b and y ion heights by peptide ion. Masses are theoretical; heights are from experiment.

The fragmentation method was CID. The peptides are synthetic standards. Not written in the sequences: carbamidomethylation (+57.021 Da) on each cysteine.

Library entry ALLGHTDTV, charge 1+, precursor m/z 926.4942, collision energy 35
298.21	3	b3
334.16	10	y3
355.23	11	b4
435.21	5	y4
492.29	586	b5
572.27	337	y5
593.34	661	b6
629.29	509	y6
708.37	999	b7
742.37	683	y7
809.42	958	b8
855.46	45	y8

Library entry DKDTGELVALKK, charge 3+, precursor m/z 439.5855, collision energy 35
138.11	4	y2²⁺
147.11	67	y1
180.08	10	b3²⁺
194.65	8	y3²⁺
230.17	73	y4²⁺
230.61	73	b4²⁺
244.13	67	b2
259.12	18	b5²⁺
275.21	60	y2
279.70	227	y5²⁺
323.64	42	b6²⁺
336.24	321	y6²⁺
359.16	76	b3
380.18	143	b7²⁺
388.29	240	y3
400.77	33	y7²⁺
429.28	160	y8²⁺
429.71	160	b8²⁺
459.33	999	y4
460.20	332	b4
465.23	36	b9²⁺
479.80	244	y9²⁺
517.23	45	b5
537.31	731	y10²⁺
558.40	582	y5
585.82	58	b11²⁺
601.36	120	y11²⁺
646.27	390	b6
671.48	104	y6
759.35	409	b7
800.52	13	y7
857.55	20	y8
858.42	36	b8
929.46	17	b9
1042.54	35	b10

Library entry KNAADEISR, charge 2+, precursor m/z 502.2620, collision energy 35
175.12	98	y1
193.11	3	b4²⁺
243.15	20	b2
262.15	44	y2
314.18	27	b3
315.15	8	b6²⁺
375.24	95	y3
381.19	17	y7²⁺
385.22	36	b4
415.21	161	b8²⁺
438.21	37	y8²⁺
504.28	12	y4
619.30	117	y5
629.29	41	b6
690.34	191	y6
742.37	30	b7
761.38	390	y7
829.41	41	b8
875.42	999	y8

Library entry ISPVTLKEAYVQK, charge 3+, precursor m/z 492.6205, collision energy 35
147.11	1	y1
201.12	79	b2
269.16	1	y4²⁺
275.17	1	y2
298.18	1	b3
304.67	1	y5²⁺
369.20	2	y6²⁺
370.24	2	b7²⁺
374.24	1	y3
397.24	2	b4
433.24	1	y7²⁺
434.76	2	b8²⁺
470.28	3	b9²⁺
489.78	1	y8²⁺
498.29	1	b5
537.30	4	y4
540.31	13	y9²⁺
551.81	1	b10²⁺
589.84	9	y10²⁺
601.34	1	b11²⁺
608.34	4	y5
611.38	1	b6
638.37	999	y11²⁺
665.37	1	b12²⁺
681.89	144	y12²⁺
737.38	5	y6
739.47	2	b7
868.51	1	b8
978.56	1	y8
1079.61	1	y9
1178.68	1	y10
1201.68	1	b11

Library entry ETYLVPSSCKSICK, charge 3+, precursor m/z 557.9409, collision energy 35
231.10	7	b2
254.13	1	y4²⁺
307.14	1	y2
318.18	1	y5²⁺
394.16	5	b3
398.20	1	y6²⁺
485.23	13	y8²⁺
507.24	8	b4
507.26	8	y4
533.75	999	y9²⁺
583.28	359	b10²⁺
583.29	359	y10²⁺
606.31	6	b5
635.35	2	y5
639.83	92	y11²⁺
683.34	2	b12²⁺
703.37	1	b6
721.36	91	y12²⁺
763.35	2	b13²⁺
771.89	3	y13²⁺
790.40	3	b7
795.39	2	y6
877.43	1	b8
882.42	1	y7
969.45	7	y8
1066.50	1	y9
1165.56	1	b10
1165.57	1	y10

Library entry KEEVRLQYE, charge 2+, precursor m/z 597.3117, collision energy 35
258.14	45	b2
311.12	242	y2
378.22	13	b6²⁺
387.19	66	b3
404.22	7	y6²⁺
439.18	19	y3
442.25	126	b7²⁺
486.26	35	b4
523.79	449	b8²⁺
533.26	85	y8²⁺
552.27	32	y4
642.36	93	b5
708.37	202	y5
755.44	130	b6
807.44	342	y6
883.50	363	b7
936.48	641	y7
1046.56	53	b8
1065.52	999	y8

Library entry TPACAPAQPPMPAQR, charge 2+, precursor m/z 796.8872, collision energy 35
270.14	22	b3
303.18	22	y2
374.21	8	y3
430.18	66	b4
471.27	386	y4
498.26	5	y9²⁺
501.21	200	b5
546.78	46	y10²⁺
582.30	45	y11²⁺
598.27	10	b6
602.31	64	y5
662.32	42	y12²⁺
669.30	66	b7
697.84	58	y13²⁺
699.36	90	y6
746.36	75	y14²⁺
894.41	36	b9
924.47	133	y8
991.47	9	b10
995.51	39	y9
1092.56	999	y10
1122.51	204	b11
1163.60	184	y11
1219.56	5	b12
1290.60	10	b13
1323.63	48	y12
1394.67	40	y13
1418.66	37	b14
1491.72	2	y14

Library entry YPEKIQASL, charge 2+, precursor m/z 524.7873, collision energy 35
219.13	106	y2
261.12	76	b2
290.17	29	y3
316.18	2	b5²⁺
330.21	4	y6²⁺
380.21	10	b6²⁺
390.17	48	b3
415.72	63	b7²⁺
418.23	34	y4
443.26	999	y8²⁺
459.24	222	b8²⁺
518.26	20	b4
531.31	8	y5
631.34	48	b5
659.41	82	y6
759.40	112	b6
788.45	268	y7
830.44	154	b7
885.50	117	y8
917.47	58	b8

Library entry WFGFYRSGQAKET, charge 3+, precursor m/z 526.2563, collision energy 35
224.62	1	y4²⁺
249.11	5	y2
317.16	34	y6²⁺
334.15	76	b2
377.20	4	y3
391.18	8	b3
429.21	3	b6²⁺
438.73	15	y8²⁺
448.24	17	y4
472.72	4	b7²⁺
501.24	6	b8²⁺
520.26	74	y9²⁺
538.24	4	b4
565.26	1	b9²⁺
576.30	11	y5
593.80	97	y10²⁺
600.78	5	b10²⁺
622.31	999	y11²⁺
633.32	7	y6
664.83	7	b11²⁺
695.84	169	y12²⁺
701.31	7	b5
729.35	13	b12²⁺
876.45	1	y8
944.44	1	b7
1001.46	1	b8
1039.52	1	y9
1129.52	1	b9
1200.56	1	b10